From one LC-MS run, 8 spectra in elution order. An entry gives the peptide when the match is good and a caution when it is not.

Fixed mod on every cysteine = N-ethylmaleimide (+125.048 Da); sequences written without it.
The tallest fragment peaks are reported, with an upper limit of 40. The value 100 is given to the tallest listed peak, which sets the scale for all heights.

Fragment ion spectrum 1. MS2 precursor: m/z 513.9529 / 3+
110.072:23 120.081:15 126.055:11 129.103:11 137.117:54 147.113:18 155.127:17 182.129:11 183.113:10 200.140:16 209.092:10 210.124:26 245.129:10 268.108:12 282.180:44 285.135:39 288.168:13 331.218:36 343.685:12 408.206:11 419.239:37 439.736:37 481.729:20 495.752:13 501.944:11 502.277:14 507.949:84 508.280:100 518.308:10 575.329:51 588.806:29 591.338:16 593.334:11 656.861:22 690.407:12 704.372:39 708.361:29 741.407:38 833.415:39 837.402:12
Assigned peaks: 282.180 (y2 +PR[Label:13C(6)15N(4)]) | 419.239 (y3 +H) | 210.124 (y3^2) | 518.308 (y4 +V) | 575.329 (y5 +G) | 288.168 (y5^2) | 704.372 (y6 +E) | 833.415 (y7 +E) | 588.806 (y10^2 +PFV) | 656.861 (y11^2 +K[Label:13C(6)15N(2)]) | 343.685 (y6-H2O^2) | 408.206 (y7-H2O^2) | 591.338 (b5-NH3) | 690.407 (b6-NH3) | 200.140 (a2) | 507.949 (parent-H2O^3) | 508.280 (parent-NH3^3) | 245.129 (internal PF) | 110.072 (immonium H) | 120.081 (immonium F)
Best match: QVK[Label:13C(6)15N(2)]PFVEEGVHPR[Label:13C(6)15N(4)]
Conf.: very high
Precursor mass error: +2.9 ppm

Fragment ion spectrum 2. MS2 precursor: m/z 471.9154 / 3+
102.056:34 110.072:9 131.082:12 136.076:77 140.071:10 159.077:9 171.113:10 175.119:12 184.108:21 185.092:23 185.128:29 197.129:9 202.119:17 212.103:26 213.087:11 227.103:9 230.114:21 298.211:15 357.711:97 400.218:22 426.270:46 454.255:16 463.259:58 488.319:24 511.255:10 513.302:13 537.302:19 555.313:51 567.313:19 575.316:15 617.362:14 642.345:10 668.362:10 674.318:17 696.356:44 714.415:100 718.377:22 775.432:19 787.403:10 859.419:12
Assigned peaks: 185.128 (y1 +R[Label:13C(6)15N(4)]) | 400.218 (y3 +SQ) | 513.302 (y4 +I) | 642.345 (y5 +E) | 102.056 (immonium E) | 136.076 (immonium Y)
Best match: K[Label:13C(6)15N(2)]YTELEEISQR[Label:13C(6)15N(4)]
Conf.: very low

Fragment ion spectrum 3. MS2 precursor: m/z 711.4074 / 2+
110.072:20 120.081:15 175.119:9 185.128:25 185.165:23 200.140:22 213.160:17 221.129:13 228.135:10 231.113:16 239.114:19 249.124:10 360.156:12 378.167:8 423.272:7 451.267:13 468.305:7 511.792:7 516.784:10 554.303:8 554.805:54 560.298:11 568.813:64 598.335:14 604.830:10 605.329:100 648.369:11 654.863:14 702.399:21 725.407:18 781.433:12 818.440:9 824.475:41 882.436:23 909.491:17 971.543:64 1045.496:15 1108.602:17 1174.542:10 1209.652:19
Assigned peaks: 185.128 (y1 +R[Label:13C(6)15N(4)]) | 468.305 (y3 +FK[Label:13C(6)15N(2)]) | 725.407 (y5 +QE) | 824.475 (y6 +V) | 971.543 (y7 +F) | 1108.602 (y8 +H) | 554.805 (y8^2) | 1209.652 (y9 +T) | 605.329 (y9^2) | 654.863 (y10^2 +V) | 213.160 (b2 +LV) | 451.267 (b4 +TH) | 598.335 (b5 +F) | 185.165 (a2) | 423.272 (a4) | 702.399 (parent-H2O^2) | 200.140 (internal VQ-CO) | 228.135 (internal VQ) | 239.114 (internal TH) | 110.072 (immonium H) | 120.081 (immonium F)
Best match: LVTHFVQEFK[Label:13C(6)15N(2)]R[Label:13C(6)15N(4)]
Conf.: very high
Precursor mass error: +4.0 ppm

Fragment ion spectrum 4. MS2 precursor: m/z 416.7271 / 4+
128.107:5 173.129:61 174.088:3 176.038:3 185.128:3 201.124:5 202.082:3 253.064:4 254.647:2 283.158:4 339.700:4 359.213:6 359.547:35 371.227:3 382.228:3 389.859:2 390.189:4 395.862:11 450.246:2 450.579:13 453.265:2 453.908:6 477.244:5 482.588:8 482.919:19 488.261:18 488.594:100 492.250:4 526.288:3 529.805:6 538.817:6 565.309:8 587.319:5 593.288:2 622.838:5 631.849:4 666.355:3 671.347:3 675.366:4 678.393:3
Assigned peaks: 185.128 (y1 +R[Label:13C(6)15N(4)]) | 382.228 (y6^2) | 538.817 (y8^2 +FR[Label:13C(6)15N(4)]) | 359.547 (y8^3) | 631.849 (y10^2 +AD) | 675.366 (y11^2 +S) | 450.579 (y11^3) | 488.594 (y12^3 +N) | 526.288 (y13^3 +I) | 201.124 (b2 +SI) | 622.838 (y10-H2O^2) | 666.355 (y11-H2O^2) | 173.129 (a2) | 174.088 (internal NS-CO) | 202.082 (internal NS)
Best match: SINSADFR[Label:13C(6)15N(4)]PAR[Label:13C(6)15N(4)]PFR[Label:13C(6)15N(4)]
Conf.: very high
Precursor mass error: +3.6 ppm

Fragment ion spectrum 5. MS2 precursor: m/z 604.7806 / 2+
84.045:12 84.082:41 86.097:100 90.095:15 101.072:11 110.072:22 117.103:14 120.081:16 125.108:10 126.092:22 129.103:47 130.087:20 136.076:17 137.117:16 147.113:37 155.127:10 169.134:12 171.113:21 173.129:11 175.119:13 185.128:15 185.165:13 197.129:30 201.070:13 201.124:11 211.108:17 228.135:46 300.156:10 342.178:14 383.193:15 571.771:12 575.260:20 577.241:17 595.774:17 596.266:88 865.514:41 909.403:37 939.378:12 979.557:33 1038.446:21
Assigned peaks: 147.113 (y1 +K) | 909.403 (y6) | 1038.446 (y7 +E) | 171.113 (b1 +[Acetyl]-K) | 300.156 (b2 +E) | 129.103 (y1-H2O) | 130.087 (y1-NH3) | 595.774 (parent-H2O^2) | 596.266 (parent-NH3^2) | 84.045 (immonium E-H2O) | 84.082 (immonium K-NH3) | 86.097 (immonium L/I) | 136.076 (immonium Y)
Best match: [Acetyl]-KEYEECIK
Conf.: very low

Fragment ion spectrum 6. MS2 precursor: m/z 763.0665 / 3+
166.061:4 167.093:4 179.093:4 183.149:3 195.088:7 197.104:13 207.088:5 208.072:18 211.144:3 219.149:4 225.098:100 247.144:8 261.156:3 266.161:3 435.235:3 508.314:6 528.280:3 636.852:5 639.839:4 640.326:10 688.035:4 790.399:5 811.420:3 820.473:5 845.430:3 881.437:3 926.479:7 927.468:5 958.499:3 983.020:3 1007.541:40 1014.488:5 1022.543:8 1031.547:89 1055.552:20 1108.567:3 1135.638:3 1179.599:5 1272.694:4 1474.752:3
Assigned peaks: 508.314 (y4) | 811.420 (y7 +TSD) | 1007.541 (y9 +PV) | 1135.638 (y10 +K) | 1272.694 (y11 +H) | 636.852 (y11^2) | 1474.752 (y13 +SD) | 926.479 (y16^2 +YTI) | 983.020 (y17^2 +L) | 1031.547 (y18^2 +P) | 688.035 (y18^3) | 225.098 (b2 +SH) | 435.235 (b4 +PL) | 1014.488 (b9) | 640.326 (b11^2 +HK) | 1022.543 (y18-H2O^2) | 207.088 (b2-H2O) | 197.104 (a2) | 183.149 (internal PL-CO) | 211.144 (internal PL) | 266.161 (internal HK)
Best match: SHPLYTISDHKPVTSDFTIK via the M+1 peak
Conf.: high

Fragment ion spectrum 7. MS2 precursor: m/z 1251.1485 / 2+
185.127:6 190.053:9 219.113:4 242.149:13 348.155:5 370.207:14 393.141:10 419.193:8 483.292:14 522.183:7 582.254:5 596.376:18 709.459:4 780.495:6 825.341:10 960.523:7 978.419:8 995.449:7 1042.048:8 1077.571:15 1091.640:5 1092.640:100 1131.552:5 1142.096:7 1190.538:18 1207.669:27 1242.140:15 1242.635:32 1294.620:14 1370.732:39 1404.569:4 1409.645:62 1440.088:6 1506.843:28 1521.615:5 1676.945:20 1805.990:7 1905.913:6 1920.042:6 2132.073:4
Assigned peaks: 185.127 (y1 +R[Label:13C(6)15N(4)]) | 242.149 (y2 +G) | 370.207 (y3 +Q) | 483.292 (y4 +L) | 596.376 (y5 +L) | 709.459 (y6 +I) | 780.495 (y7 +A) | 1092.640 (y10 +PTN) | 1207.669 (y11 +D) | 1370.732 (y12 +Y) | 1506.843 (y13 +K[Label:13C(6)15N(2)]) | 1676.945 (y15 +GL) | 1805.990 (y16 +E) | 1920.042 (y17 +N) | 960.523 (y17^2) | 1042.048 (y18^2 +Y) | 1077.571 (y19^2 +A) | 1142.096 (y20^2 +E) | 219.113 (b2 +AF) | 348.155 (b3 +E) | 419.193 (b4 +A) | 582.254 (b5 +Y) | 825.341 (b7 +NE) | 995.449 (b9 +GL) | 1131.552 (b10 +K[Label:13C(6)15N(2)]) | 1294.620 (b11 +Y) | 1409.645 (b12 +D) | 1905.913 (b17) | 2132.073 (b19 +LL) | 978.419 (b9-NH3) | 1242.140 (parent-H2O^2) | 1242.635 (parent-NH3^2)
Best match: AFEAYNEGLK[Label:13C(6)15N(2)]YDPTNAILLQGR[Label:13C(6)15N(4)]
Conf.: very high
Precursor mass error: +4.3 ppm

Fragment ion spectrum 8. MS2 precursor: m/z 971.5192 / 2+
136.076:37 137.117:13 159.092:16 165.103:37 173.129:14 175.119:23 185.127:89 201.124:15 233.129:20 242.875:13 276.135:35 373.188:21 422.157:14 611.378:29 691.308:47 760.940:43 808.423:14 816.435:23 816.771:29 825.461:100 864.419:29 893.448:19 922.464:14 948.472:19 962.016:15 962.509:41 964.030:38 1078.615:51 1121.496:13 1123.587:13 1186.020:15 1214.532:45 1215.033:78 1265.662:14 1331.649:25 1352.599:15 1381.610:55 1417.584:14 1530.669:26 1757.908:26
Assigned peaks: 185.127 (y1 +R[Label:13C(6)15N(4)]) | 611.378 (y5) | 1078.615 (y9) | 760.940 (y12^2 +YIR[Label:13C(6)15N(4)]) | 825.461 (y13^2 +E) | 422.157 (b3 +YEE) | 864.419 (b6 +YIR[Label:13C(6)15N(4)]) | 1331.649 (b10) | 1757.908 (b14) | 962.509 (parent-H2O^2) | 136.076 (immonium Y)
Best match: YEEYIR[Label:13C(6)15N(4)]PQLEALLER[Label:13C(6)15N(4)]
Conf.: moderate

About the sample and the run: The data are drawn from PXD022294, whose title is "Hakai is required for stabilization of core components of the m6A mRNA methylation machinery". Taxonomy: Drosophila melanogaster. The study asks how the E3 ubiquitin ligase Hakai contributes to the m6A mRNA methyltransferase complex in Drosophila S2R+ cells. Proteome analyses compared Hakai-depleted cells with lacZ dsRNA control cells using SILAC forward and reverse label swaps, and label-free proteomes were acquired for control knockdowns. Conditions of this sample: strain: S2R+; material: cells; silac mix: Hakai knockdown (heavy) vs lacZ control knockdown (light), forward. enzyme=trypsin. Spectra from Q Exactive Plus, fragmentation method HCD.